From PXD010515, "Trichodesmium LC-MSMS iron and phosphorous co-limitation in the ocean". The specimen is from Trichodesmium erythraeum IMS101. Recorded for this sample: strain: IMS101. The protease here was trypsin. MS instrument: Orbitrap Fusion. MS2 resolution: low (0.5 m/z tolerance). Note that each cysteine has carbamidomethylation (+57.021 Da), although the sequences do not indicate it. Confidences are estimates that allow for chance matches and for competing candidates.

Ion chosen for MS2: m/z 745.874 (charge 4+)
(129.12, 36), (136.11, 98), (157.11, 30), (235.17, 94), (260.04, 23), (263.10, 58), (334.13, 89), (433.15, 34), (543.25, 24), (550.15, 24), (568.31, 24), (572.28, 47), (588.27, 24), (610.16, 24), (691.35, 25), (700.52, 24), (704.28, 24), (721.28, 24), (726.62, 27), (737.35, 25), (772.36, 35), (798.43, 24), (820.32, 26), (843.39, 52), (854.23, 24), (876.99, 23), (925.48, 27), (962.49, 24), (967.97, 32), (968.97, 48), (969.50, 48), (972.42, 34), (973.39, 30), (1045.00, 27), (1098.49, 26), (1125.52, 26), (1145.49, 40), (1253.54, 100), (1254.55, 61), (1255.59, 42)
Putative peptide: VYAVVCSDYGDGVLTKPAIEASISNSHK (0.90)
PTMs: only the fixed ones
Molecular formula: C130H206N34O44S
Calculated monoisotopic mass: 2979.4648 Da
Share of listed intensity explained: 59%
Organism: Trichodesmium erythraeum
Order taken from the database: V1-Y2, V5-C6, S7-Y9, G10-V13, L14-T15, P17-A18, S22-I23, S24-K28
Fragment ions: y1-H2O 129.12 | Imm-Y 136.11 | a2 235.17 | b2 263.10 | b3 334.13 | b4 433.15 | y10^2 543.25 | y5 572.28 | y13^2 691.35 | y7 772.36 | y15^2 798.43 | y8 843.39 | y18-NH3^2 or y18-H2O^2 925.48 | y19^2 962.49 | y9 972.42 | y22^2 1145.49 | y12 1253.54 | y12 13C 1254.55